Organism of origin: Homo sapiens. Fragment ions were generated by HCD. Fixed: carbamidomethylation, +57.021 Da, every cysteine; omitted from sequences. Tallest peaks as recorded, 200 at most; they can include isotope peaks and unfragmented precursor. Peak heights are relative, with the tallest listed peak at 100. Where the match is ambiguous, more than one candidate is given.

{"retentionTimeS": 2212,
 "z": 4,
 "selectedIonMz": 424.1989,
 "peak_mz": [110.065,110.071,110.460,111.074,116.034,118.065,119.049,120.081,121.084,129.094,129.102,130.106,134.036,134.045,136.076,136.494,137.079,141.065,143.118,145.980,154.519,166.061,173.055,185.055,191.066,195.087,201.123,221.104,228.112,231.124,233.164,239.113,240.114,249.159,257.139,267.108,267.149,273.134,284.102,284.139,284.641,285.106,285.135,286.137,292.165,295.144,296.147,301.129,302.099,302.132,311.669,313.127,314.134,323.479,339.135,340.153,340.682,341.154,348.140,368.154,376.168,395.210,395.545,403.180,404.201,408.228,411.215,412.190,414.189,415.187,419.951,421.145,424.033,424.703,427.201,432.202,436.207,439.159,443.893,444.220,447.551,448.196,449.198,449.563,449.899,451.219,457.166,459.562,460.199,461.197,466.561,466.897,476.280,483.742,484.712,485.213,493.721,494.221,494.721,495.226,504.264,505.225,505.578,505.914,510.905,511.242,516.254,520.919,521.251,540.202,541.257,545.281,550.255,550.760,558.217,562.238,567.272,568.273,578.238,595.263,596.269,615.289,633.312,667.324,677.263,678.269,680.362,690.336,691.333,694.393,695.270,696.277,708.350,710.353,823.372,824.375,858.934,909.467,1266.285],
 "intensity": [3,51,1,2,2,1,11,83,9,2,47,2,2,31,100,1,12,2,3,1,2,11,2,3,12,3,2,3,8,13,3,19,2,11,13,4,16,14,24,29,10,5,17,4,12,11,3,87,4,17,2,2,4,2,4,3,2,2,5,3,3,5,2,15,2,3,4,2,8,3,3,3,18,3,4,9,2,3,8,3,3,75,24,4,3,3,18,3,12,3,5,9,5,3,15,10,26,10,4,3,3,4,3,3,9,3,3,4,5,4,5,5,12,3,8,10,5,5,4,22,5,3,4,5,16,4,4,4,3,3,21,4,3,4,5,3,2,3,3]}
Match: YHFFLYKHTHEGD
ID confidence: very high
Share of listed intensity explained: 70%
Bonds covered: 11 of 12
Protein match: Twinfilin-2 (TWF2, Q6IBS0)
Residues the ladder does not order: H10-E11
Fragment annotation: y1 at 134.045, y2 at 191.066, y4 at 457.166, y5 at 558.217, y6 at 695.270, y6++ at 348.140, y7 at 823.372, y7++ at 412.190, y8++ at 493.721, y9++ at 550.255, y12+++ at 510.905, b2 at 301.129, b3 at 448.196, b4 at 595.263, b5 at 708.350, b6++ at 436.207, b12+++ at 520.919, y1-H2O at 116.034, y2-H2O at 173.055, y3-H2O at 302.099, y4-H2O at 439.159, y5-H2O at 540.202, y6-H2O at 677.263, y6-H2O++ at 339.135, y7-H2O++ at 403.180, y8-H2O++ at 484.712, y9-H2O++ at 541.257, y10-NH3++ at 615.289, b5-H2O at 690.336, b6-H2O++ at 427.201, a2 at 273.134, a4 at 567.272, precursor-NH3++++ at 419.951, int(HT-H2O) at 221.104, int(HT) at 239.113, int(HF-CO) at 257.139, int(HE) at 267.108, int(FF-CO) at 267.149, int(HF) at 285.135, int(YK) at 292.165, int(FF) at 295.144, int(THE) at 368.154, int(FFL) at 408.228, int(HFF) at 432.202, int(KHTH) at 504.264, Imm-H at 110.071, Imm-F at 120.081, Imm-Y at 136.076, Imm-H iso1 at 111.074, Imm-F iso1 at 121.084, Imm-Y iso1 at 137.079, int(HT) iso1 at 240.114, int(HF) iso1 at 286.137, int(FF) iso1 at 296.147, b2 iso1 at 302.132, b3 iso1 at 449.198, y8-H2O++ iso1 at 485.213, y8++ iso1 at 494.221, y8++ iso2 at 494.721, y8++ iso3 at 495.226, y12+++ iso1 at 511.242, b12+++ iso1 at 521.251, y9++ iso1 at 550.760, b4 iso1 at 596.269, y6-H2O iso1 at 678.269, b5-H2O iso1 at 691.333, y6 iso1 at 696.277, y7 iso1 at 824.375